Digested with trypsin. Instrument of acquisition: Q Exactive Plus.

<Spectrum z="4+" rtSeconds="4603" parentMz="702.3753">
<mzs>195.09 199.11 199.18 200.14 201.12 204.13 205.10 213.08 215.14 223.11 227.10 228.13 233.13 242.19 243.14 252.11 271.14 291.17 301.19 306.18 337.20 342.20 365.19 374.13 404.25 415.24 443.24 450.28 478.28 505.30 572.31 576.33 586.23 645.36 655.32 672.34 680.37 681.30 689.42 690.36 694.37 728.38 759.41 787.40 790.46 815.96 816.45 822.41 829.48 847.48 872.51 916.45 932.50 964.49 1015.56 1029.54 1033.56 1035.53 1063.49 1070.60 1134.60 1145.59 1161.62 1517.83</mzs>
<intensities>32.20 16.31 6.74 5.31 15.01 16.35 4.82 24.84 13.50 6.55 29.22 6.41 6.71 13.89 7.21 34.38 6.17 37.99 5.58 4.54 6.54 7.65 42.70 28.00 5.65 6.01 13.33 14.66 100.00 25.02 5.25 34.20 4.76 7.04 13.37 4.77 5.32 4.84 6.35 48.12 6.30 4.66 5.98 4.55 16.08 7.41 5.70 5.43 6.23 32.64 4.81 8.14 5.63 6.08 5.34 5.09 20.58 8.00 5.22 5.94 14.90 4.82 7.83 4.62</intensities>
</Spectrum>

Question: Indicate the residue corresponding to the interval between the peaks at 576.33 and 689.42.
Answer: Delta = 113.09; match: leucine or isoleucine (L/I) (residue mass 113.08).

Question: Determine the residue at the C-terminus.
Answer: The residue is lysine (K).

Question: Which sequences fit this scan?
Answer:
* GHGLIPDPEM(+15.99)LLDLKQWGTLATISGK 0.99

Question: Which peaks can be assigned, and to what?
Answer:
204.13	y2
291.17	y3
404.25	y4
505.30	y5
576.33	y6
689.42	y7
790.46	y8
847.48	y9
1033.56	y10
1161.62	y11
645.36	y12^2
1517.83	y14
759.41	y14^2
815.96	y15^2
872.51	y16^2
195.09	b2
252.11	b3
365.19	b4
478.28	b5
690.36	b7
787.40	b8
916.45	b9
1063.49	b10
829.48	y9-18
415.24	y9-18^2
1015.56	y10-18
572.31	y11-18^2
672.34	b7-18
337.20	a4
450.28	a5
199.11	internal PE-28
201.12	internal IS
213.08	internal PD
215.14	internal TL
227.10	internal PE
242.19	internal LK
342.20	internal LLD
374.13	internal PEM(+15.99)
443.24	internal KQW

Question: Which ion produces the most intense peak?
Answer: It is b5 at m/z 478.28: the first 5 residues (GHGLI), charge 1+.